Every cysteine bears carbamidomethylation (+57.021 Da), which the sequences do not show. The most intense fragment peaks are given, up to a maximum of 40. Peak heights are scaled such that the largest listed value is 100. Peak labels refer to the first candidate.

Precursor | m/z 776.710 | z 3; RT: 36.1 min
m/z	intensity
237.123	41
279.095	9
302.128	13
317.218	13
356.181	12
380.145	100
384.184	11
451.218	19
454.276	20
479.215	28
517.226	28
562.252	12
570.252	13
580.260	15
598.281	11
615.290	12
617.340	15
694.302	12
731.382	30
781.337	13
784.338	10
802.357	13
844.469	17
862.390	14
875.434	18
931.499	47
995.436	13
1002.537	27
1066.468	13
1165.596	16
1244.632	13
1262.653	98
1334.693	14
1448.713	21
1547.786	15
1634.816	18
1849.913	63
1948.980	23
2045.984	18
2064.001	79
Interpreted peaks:
317.218	y3
454.276	y4
617.340	y5
731.382	y6
844.469	y7
931.499	y8
1002.537	y9
1165.596	y10
1262.653	y11
1448.713	y13
1547.786	y14
1634.816	y15
1849.913	y17
1948.980	y18
2064.001	y19
380.145	b3
479.215	b4
580.260	b5
694.302	b6
781.337	b7
995.436	b9
1066.468	b10
1244.632	y11-H2O
2045.984	y19-H2O
562.252	b5-H2O
862.390	b8-H2O
237.123	a2
451.218	a4
279.095	int. YD
Likeliest peptide: TYDVTNSVDAPYASINYHIGK
P(correct): 99%
Alternatives: -
Mods: none | Calculated mass: 2327.1070 Da | Matched intensity: 84% | Bond coverage: 17 of 20 | From protein: TonB-dependent receptor (CCNA_03248, A0A0H3CB68) | Protein positions: 499-519 | Organism: Caulobacter vibrioides | Observed mass: 2327.108 Da | Residues the ladder does not order: T1-Y2, I19-K21

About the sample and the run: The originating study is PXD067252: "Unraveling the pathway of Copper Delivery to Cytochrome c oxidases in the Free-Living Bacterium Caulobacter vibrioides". Species sampled: Caulobacter vibrioides NA1000. The sample was digested using trypsin. Measured on timsTOF Pro.